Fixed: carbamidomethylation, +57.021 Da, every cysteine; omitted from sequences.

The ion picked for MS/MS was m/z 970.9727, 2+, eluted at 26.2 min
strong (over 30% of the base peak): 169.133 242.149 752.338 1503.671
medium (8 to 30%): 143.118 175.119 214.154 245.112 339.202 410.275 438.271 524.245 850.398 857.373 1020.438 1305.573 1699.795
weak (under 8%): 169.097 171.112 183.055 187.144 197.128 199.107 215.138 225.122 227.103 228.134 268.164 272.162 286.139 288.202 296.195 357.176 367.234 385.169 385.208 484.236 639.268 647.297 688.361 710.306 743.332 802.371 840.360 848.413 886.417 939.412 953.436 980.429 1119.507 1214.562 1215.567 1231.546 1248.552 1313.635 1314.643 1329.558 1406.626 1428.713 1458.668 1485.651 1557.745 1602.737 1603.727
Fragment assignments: y1 (175.119), y4 (524.245), y5 (639.268), y6 (710.306), y7 (857.373), y8 (1020.438), y9 (1119.507), y10 (1248.552), y11 (1305.573), y12 (1406.626), y13 (1503.671), y13^2 (752.338), y14 (1602.737), y15 (1699.795), y15^2 (850.398), b1 (171.112), b2 (242.149), b3 (339.202), b4 (438.271), y13-H2O (1485.651), y13-H2O^2 (743.332), b2-NH3 (225.122), a1 (143.118), a2 (214.154), a4 (410.275), int. AP (169.097), int. PV-CO (169.133), int. PV (197.128), int. PT (199.107), int. APV (268.164), int. GEV (286.139), int. PTGE (385.169), int. PTGEV (484.236), int. PTGEVY (647.297), y14 iso1 (1603.727)
Suggested sequence: (+42.01)-KAPVPTGEVYFADSFDR, fair or K(+42.01)APVPTGEVYFADSFDR, speculative
Species: Homo sapiens

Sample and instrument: Derived from Homo sapiens. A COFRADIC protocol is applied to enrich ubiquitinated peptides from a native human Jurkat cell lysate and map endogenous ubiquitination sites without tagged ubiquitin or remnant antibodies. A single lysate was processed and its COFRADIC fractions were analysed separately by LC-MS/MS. Sample details: run type: fraction series; strain: Jurkat; material: cell lysate; extract: ubiquitinated peptides (COFRADIC enrichment); method: Q Exactive. The technique used to fragment the peptides was HCD.